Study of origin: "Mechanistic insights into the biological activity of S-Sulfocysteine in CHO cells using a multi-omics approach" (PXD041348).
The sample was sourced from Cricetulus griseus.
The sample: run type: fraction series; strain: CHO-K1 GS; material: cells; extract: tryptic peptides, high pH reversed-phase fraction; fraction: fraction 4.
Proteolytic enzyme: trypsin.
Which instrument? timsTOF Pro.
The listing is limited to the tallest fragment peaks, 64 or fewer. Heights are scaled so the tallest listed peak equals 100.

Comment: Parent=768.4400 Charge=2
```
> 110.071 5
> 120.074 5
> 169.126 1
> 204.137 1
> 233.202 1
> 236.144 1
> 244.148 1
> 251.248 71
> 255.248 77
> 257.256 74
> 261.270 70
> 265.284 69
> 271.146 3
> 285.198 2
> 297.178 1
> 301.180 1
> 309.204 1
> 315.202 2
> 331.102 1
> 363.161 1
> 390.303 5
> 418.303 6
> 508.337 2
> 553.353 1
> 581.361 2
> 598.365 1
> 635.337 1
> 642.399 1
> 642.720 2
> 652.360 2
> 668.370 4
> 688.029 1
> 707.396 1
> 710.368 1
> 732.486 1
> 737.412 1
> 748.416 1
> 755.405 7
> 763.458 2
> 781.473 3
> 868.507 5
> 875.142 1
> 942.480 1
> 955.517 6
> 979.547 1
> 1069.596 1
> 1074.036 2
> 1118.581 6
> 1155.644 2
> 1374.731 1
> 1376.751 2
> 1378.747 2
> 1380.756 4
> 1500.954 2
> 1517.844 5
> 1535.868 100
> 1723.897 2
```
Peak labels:
* 508.337 = y2+
* 668.370 = y3+
* 755.405 = y4+
* 955.517 = y6+
* 1118.581 = y7+
* 418.303 = b1+
* 581.361 = b2+
* 781.473 = b4+
* 868.507 = b5+
* 763.458 = b4-H2O+
* 390.303 = a1+
* 1535.868 = prec+
Putative peptide: [TMTpro]-IYSLSC[Carbamidomethyl]GK[TMTpro]
Estimated confidence: 0.90
Elemental formula: C56[13C]14H116N12[15N]4O19S
Monoisotopic mass: 1534.8674 Da
Matched intensity: 26%
From protein: Nucleolar protein 10 (Nol10, G3HB02)
Location: 11-18
Neutral mass: 1534.865 Da